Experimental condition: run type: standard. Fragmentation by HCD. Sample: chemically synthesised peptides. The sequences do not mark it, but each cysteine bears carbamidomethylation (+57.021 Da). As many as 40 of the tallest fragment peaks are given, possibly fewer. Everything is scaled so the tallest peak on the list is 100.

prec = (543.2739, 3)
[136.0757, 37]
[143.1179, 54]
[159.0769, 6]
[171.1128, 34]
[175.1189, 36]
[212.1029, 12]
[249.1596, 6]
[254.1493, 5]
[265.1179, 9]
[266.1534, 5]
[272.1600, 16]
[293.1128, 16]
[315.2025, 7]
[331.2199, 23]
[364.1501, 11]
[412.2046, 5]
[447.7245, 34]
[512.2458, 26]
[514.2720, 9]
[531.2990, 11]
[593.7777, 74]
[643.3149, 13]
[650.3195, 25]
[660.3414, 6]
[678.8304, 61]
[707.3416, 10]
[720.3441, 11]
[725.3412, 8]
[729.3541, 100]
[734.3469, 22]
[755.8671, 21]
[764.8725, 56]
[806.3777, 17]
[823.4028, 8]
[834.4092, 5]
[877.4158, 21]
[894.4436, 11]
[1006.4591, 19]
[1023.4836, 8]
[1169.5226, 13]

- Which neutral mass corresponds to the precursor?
  Computed: 1626.800 Da. Method: (m/z − 1.00728) × 3.

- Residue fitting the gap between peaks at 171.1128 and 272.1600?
  The difference is 101.0472, which corresponds to threonine (T), residue mass 101.0477.

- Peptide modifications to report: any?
  Nope.

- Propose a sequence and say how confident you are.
  VATGLYEAYEAERR
Reliability: 0.99
Other possibilities: none

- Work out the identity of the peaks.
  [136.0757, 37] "Y immonium"
[143.1179, 54] "a2"
[159.0769, 6] "TG internal"
[171.1128, 34] "b2"
[175.1189, 36] "y1"
[212.1029, 12] "unknown"
[249.1596, 6] "unknown"
[254.1493, 5] "b3-H2O"
[265.1179, 9] "YE-CO internal"
[266.1534, 5] "y4^2"
[272.1600, 16] "b3"
[293.1128, 16] "YE internal"
[315.2025, 7] "unknown"
[331.2199, 23] "y2"
[364.1501, 11] "YEA internal"
[412.2046, 5] "y6^2"
[447.7245, 34] "y7^2"
[512.2458, 26] "y8^2"
[514.2720, 9] "y4-NH3"
[531.2990, 11] "y4"
[593.7777, 74] "y9^2"
[643.3149, 13] "y5-NH3"
[650.3195, 25] "y10^2"
[660.3414, 6] "y5"
[678.8304, 61] "y11^2"
[707.3416, 10] "unknown"
[720.3441, 11] "y12-H2O^2"
[725.3412, 8] "unknown"
[729.3541, 100] "y12^2"
[734.3469, 22] "unknown"
[755.8671, 21] "y13-H2O^2"
[764.8725, 56] "y13^2"
[806.3777, 17] "y6-NH3"
[823.4028, 8] "y6"
[834.4092, 5] "unknown"
[877.4158, 21] "y7-NH3"
[894.4436, 11] "y7"
[1006.4591, 19] "y8-NH3"
[1023.4836, 8] "y8"
[1169.5226, 13] "y9-NH3"